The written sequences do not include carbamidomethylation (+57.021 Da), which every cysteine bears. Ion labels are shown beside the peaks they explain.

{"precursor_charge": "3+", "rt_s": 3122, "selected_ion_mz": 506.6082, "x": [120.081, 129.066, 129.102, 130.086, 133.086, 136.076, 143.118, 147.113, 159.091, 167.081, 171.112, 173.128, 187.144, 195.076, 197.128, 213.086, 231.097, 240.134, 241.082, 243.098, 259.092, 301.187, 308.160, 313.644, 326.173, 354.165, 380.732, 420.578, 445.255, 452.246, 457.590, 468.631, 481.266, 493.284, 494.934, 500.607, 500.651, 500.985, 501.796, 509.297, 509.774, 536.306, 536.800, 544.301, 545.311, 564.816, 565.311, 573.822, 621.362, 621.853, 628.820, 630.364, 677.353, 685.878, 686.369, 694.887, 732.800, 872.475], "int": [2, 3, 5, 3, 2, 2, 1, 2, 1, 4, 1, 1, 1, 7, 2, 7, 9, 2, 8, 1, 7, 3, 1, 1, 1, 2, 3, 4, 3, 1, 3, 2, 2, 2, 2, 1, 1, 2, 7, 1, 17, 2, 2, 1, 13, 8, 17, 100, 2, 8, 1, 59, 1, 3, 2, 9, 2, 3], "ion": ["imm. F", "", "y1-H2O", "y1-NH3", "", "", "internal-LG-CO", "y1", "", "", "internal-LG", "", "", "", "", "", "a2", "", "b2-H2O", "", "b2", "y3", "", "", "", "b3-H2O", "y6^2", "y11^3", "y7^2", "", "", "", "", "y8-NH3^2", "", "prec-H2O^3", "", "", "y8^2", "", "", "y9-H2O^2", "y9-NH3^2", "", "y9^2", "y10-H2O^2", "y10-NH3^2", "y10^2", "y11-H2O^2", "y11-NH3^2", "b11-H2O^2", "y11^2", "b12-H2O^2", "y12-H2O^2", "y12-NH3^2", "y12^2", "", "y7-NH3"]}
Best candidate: EELGSIERFRGPK
Estimated probability: 99%
Next best: none in contention
Mods: none
Mass error: +2.0 ppm
Explained intensity: 81%
Bond coverage: 9 of 12
Measured neutral mass: 1516.803 Da

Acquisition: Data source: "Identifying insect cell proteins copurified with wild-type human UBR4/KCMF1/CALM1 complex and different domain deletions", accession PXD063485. Species sampled: Trichoplusia ni. Conditions of this sample: strain: High Five cells; material: purified recombinant human UBR4/KCMF1/CALM1 complex with copurified insect proteins; extract: HisTrap affinity and size-exclusion purification. Proteolysis was carried out with trypsin. Spectra from Orbitrap Exploris 480, fragmentation method HCD.